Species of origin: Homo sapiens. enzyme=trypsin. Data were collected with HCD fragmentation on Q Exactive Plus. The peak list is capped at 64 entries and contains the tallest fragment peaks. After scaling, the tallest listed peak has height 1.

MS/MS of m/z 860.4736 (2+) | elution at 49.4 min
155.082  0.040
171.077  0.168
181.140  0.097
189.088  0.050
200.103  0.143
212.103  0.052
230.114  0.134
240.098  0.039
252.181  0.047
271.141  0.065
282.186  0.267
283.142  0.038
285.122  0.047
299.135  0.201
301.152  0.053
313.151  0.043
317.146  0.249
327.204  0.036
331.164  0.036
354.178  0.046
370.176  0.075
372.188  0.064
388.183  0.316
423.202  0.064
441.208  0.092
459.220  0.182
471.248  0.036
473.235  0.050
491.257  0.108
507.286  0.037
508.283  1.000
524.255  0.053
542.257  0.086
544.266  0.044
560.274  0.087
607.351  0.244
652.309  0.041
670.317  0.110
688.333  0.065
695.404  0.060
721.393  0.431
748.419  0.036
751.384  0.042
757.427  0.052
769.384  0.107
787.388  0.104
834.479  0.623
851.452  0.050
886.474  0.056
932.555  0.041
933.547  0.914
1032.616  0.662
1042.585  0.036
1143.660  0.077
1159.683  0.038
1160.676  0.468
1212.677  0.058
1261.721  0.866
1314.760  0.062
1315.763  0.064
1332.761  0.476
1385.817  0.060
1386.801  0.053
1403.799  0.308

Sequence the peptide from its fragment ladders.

A neutral mass of 1718.933 Da follows from the precursor at m/z 860.4736 with charge 2+.

y ions, from the C-terminus, starting at water plus a proton (19.018):
y1 181.140: +162.122 = R(+6.02)
y2 282.186: +101.046 = T
y4 508.283: +226.097 = a gap (could be E + P, in either order)
y5 607.351: +99.068 = V
y6 721.393: +114.042 = N
y7 834.479: +113.086 = L/I
y8 933.547: +99.068 = V
y9 1032.616: +99.069 = V
y10 1160.676: +128.060 = Q
y11 1261.721: +101.045 = T
y12 1332.761: +71.040 = A
y13 1403.799: +71.038 = A
What remains between the final y ion and the whole peptide (MH+)? 316.14 = a gap (residues unknown)

b series, reading in from the N-terminus, initial value a proton (1.007):
b2 189.088: +188.081 = a gap (could be G + M, or S + T, in either order)
b3 317.146: +128.058 = Q
b4 388.183: +71.037 = A
b5 459.220: +71.037 = A
b6 560.274: +101.054 = T
b7 688.333: +128.059 = Q

The steps fix {188.081}QAATQVVLNV{226.097}TR[Label:13C(6)], where a mass stands for residues that they leave open. Each L may be isoleucine.

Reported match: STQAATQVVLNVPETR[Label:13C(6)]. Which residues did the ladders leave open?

188.081 = ST (calculated 188.080)
226.097 = PE (calculated 226.095)
The whole peptide comes to 1718.926 Da, against 1718.933 measured.

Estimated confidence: almost certain
Identified fragments:
181.140 y1
282.186 y2
508.283 y4
607.351 y5
721.393 y6
834.479 y7
933.547 y8
1032.616 y9
1160.676 y10
1261.721 y11
1332.761 y12
1403.799 y13
189.088 b2
317.146 b3
388.183 b4
459.220 b5
560.274 b6
688.333 b7
491.257 y4-NH3
1314.760 y12-H2O
757.427 y14-H2O(2+)
171.077 b2-H2O
299.135 b3-H2O
370.176 b4-H2O
441.208 b5-H2O
542.257 b6-H2O
670.317 b7-H2O
769.384 b8-H2O
200.103 int. QA
212.103 int. TQ-H2O
230.114 int. TQ
271.141 int. QAA
283.142 int. TQA-H2O
301.152 int. TQA
327.204 int. QVV
372.188 int. TQAA
1315.763 y12-H2O+i